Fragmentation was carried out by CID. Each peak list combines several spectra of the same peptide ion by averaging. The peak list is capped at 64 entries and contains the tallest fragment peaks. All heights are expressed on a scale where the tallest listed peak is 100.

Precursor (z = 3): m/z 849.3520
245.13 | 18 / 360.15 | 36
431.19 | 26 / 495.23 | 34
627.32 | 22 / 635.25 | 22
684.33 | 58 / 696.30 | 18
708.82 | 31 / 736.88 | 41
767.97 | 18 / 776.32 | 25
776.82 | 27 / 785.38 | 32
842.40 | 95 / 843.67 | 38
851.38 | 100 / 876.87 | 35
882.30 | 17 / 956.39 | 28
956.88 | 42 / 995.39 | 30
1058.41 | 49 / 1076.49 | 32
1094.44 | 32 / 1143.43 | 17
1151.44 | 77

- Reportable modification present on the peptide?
  Yes, this peptide carries oxidation on M6, carbamidomethylation on C7 and carbamidomethylation on C10.

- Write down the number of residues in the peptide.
  The peptide has 23 residues.

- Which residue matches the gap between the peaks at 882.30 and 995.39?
  The residue matching the gap of 113.09 is leucine or isoleucine (L/I), residue mass 113.08.

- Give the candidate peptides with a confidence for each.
  1. LMDAGM(ox)C(cam)SIC(cam)GEESFGTGSDHIR (99%)

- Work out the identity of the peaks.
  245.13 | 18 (b2) / 360.15 | 36 (b3)
431.19 | 26 (b4) / 495.23 | 34 (y9^2)
627.32 | 22 (y5) / 635.25 | 22 (b6)
684.33 | 58 (y6) / 696.30 | 18 (y13^2)
708.82 | 31 (unassigned) / 736.88 | 41 (unassigned)
767.97 | 18 (y21^3) / 776.32 | 25 (y14^2)
776.82 | 27 (y14^2+i) / 785.38 | 32 (y7)
842.40 | 95 (y8) / 843.67 | 38 (prec-NH3^3)
851.38 | 100 (unassigned) / 876.87 | 35 (unassigned)
882.30 | 17 (b8) / 956.39 | 28 (y17^2)
956.88 | 42 (y17^2+i) / 995.39 | 30 (b9)
1058.41 | 49 (y19^2) / 1076.49 | 32 (y10)
1094.44 | 32 (unassigned) / 1143.43 | 17 (unassigned)
1151.44 | 77 (y21^2)